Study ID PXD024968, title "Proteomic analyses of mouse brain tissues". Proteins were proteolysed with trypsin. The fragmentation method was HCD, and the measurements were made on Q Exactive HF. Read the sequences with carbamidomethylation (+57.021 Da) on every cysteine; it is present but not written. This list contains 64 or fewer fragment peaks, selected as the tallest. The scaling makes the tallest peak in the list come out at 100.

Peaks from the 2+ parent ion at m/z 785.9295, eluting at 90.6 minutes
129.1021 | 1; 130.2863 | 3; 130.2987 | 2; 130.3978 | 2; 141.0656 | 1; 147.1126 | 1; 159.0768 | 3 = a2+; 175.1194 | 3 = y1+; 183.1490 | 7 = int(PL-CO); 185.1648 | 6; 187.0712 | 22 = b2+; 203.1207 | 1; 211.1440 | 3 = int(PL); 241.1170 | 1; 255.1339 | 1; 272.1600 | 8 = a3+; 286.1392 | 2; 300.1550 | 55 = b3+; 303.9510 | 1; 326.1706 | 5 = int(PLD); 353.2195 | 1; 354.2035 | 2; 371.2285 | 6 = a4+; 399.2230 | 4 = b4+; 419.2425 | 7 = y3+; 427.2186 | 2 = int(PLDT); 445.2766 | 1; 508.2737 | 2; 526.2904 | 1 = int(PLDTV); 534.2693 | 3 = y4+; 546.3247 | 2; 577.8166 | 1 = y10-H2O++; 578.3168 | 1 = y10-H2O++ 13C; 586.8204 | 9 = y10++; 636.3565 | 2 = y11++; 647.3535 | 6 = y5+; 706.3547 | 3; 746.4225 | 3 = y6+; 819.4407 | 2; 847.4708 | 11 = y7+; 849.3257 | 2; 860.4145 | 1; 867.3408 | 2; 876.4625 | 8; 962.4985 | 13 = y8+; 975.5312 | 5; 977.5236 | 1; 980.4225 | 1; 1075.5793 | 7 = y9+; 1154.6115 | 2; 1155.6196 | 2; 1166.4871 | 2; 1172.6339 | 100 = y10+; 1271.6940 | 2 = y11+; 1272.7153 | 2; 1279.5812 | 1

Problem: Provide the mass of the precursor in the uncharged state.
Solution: The neutral mass is 1569.844 Da, from (m/z − 1.00728) × 2.

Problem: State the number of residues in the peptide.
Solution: 14 residues long.

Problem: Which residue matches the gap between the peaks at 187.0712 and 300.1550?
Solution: The spacing comes out at 113.0838. That corresponds to leucine or isoleucine (L/I), residue mass 113.0841.

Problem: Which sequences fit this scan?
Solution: GELVPLDTVLDMLR
Reliability: 99%

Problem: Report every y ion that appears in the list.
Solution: y1, y3, y4, y5, y6, y7, y8, y9, y10 and y11.